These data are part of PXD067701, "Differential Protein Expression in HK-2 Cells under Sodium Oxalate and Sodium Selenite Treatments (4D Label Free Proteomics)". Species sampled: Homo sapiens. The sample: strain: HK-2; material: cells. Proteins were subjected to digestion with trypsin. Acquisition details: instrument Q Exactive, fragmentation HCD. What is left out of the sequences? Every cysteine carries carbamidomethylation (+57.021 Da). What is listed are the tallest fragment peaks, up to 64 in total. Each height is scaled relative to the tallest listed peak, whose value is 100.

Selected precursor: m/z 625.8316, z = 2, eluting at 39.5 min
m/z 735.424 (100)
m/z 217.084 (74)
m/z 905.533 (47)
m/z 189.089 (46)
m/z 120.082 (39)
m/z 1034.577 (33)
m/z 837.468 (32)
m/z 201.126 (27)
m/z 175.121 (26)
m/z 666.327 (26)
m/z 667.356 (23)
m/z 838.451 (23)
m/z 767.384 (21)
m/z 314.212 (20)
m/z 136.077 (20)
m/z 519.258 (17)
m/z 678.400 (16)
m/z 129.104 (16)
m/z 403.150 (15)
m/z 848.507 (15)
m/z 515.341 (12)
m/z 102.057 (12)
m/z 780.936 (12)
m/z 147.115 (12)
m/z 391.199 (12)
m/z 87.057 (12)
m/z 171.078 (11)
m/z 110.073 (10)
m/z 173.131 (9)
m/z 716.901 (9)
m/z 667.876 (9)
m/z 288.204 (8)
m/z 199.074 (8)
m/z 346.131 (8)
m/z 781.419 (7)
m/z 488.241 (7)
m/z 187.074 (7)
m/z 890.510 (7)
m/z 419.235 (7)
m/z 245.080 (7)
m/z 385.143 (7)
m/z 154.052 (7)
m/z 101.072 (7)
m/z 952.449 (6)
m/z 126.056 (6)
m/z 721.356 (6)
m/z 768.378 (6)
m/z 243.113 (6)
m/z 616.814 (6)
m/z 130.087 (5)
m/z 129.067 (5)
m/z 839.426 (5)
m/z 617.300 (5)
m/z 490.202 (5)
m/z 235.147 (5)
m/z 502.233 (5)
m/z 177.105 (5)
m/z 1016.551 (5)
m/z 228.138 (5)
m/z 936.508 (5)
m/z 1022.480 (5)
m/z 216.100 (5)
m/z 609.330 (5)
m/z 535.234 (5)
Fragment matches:
- 175.121: y1 +R
- 288.204: y2 +I
- 515.341: y4 +NI
- 678.400: y5 +Y
- 735.424: y6 +G
- 848.507: y7 +I
- 905.533: y8 +G
- 1034.577: y9 +E
- 217.084: b2 +SE
- 346.131: b3 +E
- 403.150: b4 +G
- 199.074: b2-H2O
- 385.143: b4-H2O
- 189.089: a2
- 187.074: internal EG
- 228.138: internal NI
- 87.057: imm N
- 102.057: imm E
- 136.077: imm Y
Peptide matches:
  SEEGIGYNIIR	0.99
PTMs: none
Precursor mass error: +14.7 ppm
Backbone bonds with an ion: 8 of 10
Source protein: Lysosomal acid glucosylceramidase (GBA1, P04062)
Precursor neutral mass: 1249.649 Da
Termini: one end was not made by the enzyme